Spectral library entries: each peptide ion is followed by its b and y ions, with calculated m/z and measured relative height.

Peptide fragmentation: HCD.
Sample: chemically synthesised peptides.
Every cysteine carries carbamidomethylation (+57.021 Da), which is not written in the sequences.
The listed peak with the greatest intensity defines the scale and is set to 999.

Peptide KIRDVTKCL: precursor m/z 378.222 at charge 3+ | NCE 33
* 132.102=243 y1
* 257.161=54 b4^2
* 292.133=661 y2
* 306.695=13 b5^2
* 357.219=243 b6^2
* 368.189=108 y6^2
* 398.287=40 b3
* 420.228=108 y3
* 421.266=121 b7^2
* 446.239=513 y7^2
* 501.282=40 b8^2
* 502.781=472 y8^2
* 513.314=94 b4
* 521.275=67 y4
* 612.383=54 b5
* 620.344=13 y5
* 713.430=999 b6
* 841.525=94 b7
* 891.472=67 y7

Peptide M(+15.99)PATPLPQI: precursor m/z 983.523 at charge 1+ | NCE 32
* 245.095=180 b2
* 260.160=40 y2
* 316.133=130 b3
* 357.213=999 y3
* 417.180=240 b4
* 470.297=40 y4
* 514.233=20 b5
* 567.350=170 y5
* 627.317=90 b6
* 668.398=50 y6

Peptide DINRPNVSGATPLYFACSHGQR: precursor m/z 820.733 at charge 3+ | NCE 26
* 175.119=77 y1
* 360.199=154 y3
* 372.664=38 y6^2
* 408.182=77 y7^2
* 477.244=77 b9^2
* 481.717=154 y8^2
* 497.258=77 y4
* 499.262=77 b4
* 512.762=115 b10^2
* 584.290=115 y5
* 611.812=154 b12^2
* 668.317=999 y11^2
* 718.841=115 y12^2
* 744.321=307 y6
* 749.886=154 b14^2
* 809.426=154 b7
* 815.358=615 y7
* 823.420=115 b15^2
* 858.939=38 b16^2
* 896.458=38 b8
* 953.480=38 b9
* 962.426=461 y8
* 981.468=77 y18^2
* 1024.517=192 b10
* 1125.565=653 b11
* 1238.573=77 y10
* 1335.626=269 y11